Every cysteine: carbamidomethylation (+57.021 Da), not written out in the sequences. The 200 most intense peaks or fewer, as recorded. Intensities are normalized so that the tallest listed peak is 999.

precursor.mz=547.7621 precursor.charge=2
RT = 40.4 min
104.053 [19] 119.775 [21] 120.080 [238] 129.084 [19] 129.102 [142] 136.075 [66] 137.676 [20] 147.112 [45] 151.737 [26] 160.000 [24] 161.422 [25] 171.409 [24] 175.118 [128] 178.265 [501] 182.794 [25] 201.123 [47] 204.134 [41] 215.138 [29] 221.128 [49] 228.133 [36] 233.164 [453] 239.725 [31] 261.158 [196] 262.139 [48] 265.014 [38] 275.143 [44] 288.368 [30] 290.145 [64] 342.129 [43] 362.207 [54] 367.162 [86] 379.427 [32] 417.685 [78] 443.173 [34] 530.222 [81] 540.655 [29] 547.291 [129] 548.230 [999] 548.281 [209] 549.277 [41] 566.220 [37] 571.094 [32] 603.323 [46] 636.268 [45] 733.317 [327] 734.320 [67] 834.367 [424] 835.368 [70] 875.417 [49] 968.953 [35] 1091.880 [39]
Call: FITPEDMNK (99%)
Modifications: none
Chemical formula: C48H75N11O16S
Monoisotopic mass: 1093.5114 Da
Mass error: -1.6 ppm
Matched intensity: 43%
Observed mass: 1093.510 Da
Order not fixed by the main ion series: F1-I2, E5-M7
Fragment assignments: [(147.11, "y1"), (636.27, "y5"), (733.32, "y6"), (367.16, "y6²⁺"), (417.69, "y7²⁺"), (261.16, "b2"), (362.21, "b3"), (834.37, "b7"), (129.10, "y1-H2O"), (233.16, "a2"), (215.14, "internal IT"), (342.13, "internal PED"), (443.17, "internal TPED"), (104.05, "imm. M"), (120.08, "imm. F"), (734.32, "y6+i"), (835.37, "b7+i")]

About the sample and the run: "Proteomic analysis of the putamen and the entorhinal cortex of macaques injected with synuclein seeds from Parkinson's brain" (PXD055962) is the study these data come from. Recorded for this sample: organism: Papio (baboon). Proteins were proteolysed with trypsin. The instrument was Orbitrap Fusion Lumos, and the fragmentation method was HCD.